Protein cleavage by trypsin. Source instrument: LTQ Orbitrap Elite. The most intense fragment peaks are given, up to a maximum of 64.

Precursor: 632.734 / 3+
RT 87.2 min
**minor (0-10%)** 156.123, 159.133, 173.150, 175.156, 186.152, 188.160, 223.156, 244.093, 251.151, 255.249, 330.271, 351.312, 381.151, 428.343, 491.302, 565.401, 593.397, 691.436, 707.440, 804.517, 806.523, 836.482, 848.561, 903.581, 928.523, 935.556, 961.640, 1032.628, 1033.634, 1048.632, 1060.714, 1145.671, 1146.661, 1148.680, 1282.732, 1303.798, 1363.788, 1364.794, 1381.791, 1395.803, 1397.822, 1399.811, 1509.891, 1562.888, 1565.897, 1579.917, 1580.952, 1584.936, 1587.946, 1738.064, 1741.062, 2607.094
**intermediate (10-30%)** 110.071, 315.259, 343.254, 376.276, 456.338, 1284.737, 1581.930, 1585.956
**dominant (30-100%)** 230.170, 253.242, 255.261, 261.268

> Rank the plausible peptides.
[TMT6plex]-ILHNEVLK[TMT6plex]DK[TMT6plex]
Chance of being right: 0.99

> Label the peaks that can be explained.
- 376.276: y1
- 491.302: y2
- 848.561: y3
- 961.640: y4
- 1060.714: y5
- 1303.798: y7
- 343.254: b1
- 456.338: b2
- 593.397: b3
- 707.440: b4
- 836.482: b5
- 935.556: b6
- 1048.632: b7
- 315.259: a1
- 428.343: a2
- 565.401: a3
- 381.151: internal-HNE
- 110.071: Imm-H
- 230.170: cleaved tag

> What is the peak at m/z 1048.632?
The ion observed at m/z 1048.632 is b7. It represents the first 7 residues (ILHNEVL), charge 1+.

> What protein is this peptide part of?
WSC domain-containing protein (MGAL_10B078032, A0A8B6CJD5), residues 359 to 368; number of other genes with the same peptide: 2.

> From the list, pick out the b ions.
b1, b2, b3, b4, b5, b6 and b7.